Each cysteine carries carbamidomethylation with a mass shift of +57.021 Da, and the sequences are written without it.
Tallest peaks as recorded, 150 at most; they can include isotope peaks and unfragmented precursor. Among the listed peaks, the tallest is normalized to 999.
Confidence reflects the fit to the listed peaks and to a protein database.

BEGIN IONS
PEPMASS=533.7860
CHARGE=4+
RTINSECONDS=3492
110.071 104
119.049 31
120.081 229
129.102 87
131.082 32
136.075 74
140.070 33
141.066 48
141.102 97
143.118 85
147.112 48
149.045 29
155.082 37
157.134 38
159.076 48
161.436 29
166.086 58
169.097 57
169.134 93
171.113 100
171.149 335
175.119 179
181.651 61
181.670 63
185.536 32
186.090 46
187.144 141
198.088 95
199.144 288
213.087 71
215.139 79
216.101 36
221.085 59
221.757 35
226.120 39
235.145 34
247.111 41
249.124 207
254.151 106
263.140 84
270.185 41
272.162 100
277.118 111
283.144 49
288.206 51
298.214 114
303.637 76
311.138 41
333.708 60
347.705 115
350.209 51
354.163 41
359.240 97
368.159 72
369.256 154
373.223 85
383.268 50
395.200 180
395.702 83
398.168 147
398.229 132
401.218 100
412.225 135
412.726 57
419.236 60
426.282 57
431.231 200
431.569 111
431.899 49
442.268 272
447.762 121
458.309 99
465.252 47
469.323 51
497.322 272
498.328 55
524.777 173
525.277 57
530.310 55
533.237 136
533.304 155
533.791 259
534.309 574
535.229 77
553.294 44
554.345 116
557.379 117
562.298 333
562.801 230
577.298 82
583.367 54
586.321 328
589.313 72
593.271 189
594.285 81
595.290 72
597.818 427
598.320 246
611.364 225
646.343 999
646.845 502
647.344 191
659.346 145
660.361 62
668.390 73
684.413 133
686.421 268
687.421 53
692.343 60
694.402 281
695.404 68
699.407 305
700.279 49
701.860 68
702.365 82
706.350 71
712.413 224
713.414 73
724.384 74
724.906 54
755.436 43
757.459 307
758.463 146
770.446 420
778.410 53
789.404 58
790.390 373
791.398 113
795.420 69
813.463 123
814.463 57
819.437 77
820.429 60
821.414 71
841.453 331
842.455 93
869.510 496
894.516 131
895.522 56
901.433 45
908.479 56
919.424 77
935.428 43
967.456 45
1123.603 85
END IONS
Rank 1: RIVGAGGTEPAGGDHAEVVALR
Certainty: confident, 99%
Formula: C90H150N30O30
Error: +0.7 ppm
Share of listed intensity explained: 54%
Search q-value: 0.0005
Source protein: Riboflavin biosynthesis protein RibD (ribD, P9WPH1)
Protein's organism: Mycobacterium tuberculosis
Measured neutral mass: 2131.115 Da
Peptide ends: one end was not made by the enzyme
Peak labels: 110.071 imm(H); 131.082 internal GT-CO; 141.066 internal GT-H2O; 141.102 internal PA-CO; 143.118 internal VA-CO; 159.076 internal GT; 169.097 internal PA; 171.113 internal VA; 171.149 internal VV-CO; 175.119 y1; 198.088 internal GGT-H2O; 199.144 internal VV; 216.101 internal GGT; 226.120 internal PAG; 288.206 y2; 347.705 b8-H2O²⁺; 359.240 y3; 383.268 internal VVAL; 398.168 internal PAGGD; 412.225 b9-H2O²⁺; 412.726 b9-H2O²⁺ 13C; 426.282 b4; 431.231 y13³⁺; 431.569 y13³⁺ 13C; 431.899 y13³⁺ 13C2; 447.762 y8²⁺; 458.309 y4; 469.323 a5; 497.322 b5; 498.328 b5 13C; 524.777 b12-H2O²⁺; 525.277 b12-H2O²⁺ 13C; 533.791 prec⁴⁺; 535.229 internal PAGGDH; 553.294 b13-H2O²⁺; 554.345 b6; 557.379 y5; 562.298 b13²⁺; 562.801 b13²⁺ 13C; 583.367 a7; 597.818 y12²⁺; 598.320 y12²⁺ 13C; 611.364 b7; 646.343 y13²⁺; 646.845 y13²⁺ 13C; 647.344 y13²⁺ 13C2; 659.346 y21³⁺; 684.413 a8; 686.421 y6; 687.421 y6 13C; 694.402 b8-H2O; 695.404 b8-H2O 13C; 701.860 y14-H2O²⁺; 702.365 y14-H2O²⁺ 13C; 712.413 b8; 713.414 b8 13C; 757.459 y7; 758.463 y7 13C; 813.463 a9; 814.463 a9 13C; 841.453 b9; 842.455 b9 13C; 894.516 y8; 895.522 y8 13C

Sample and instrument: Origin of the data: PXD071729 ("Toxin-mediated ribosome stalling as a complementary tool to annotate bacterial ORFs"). Organism: Mycobacterium tuberculosis H37Rv. Proteins were proteolysed with trypsin. Source instrument: Orbitrap Eclipse.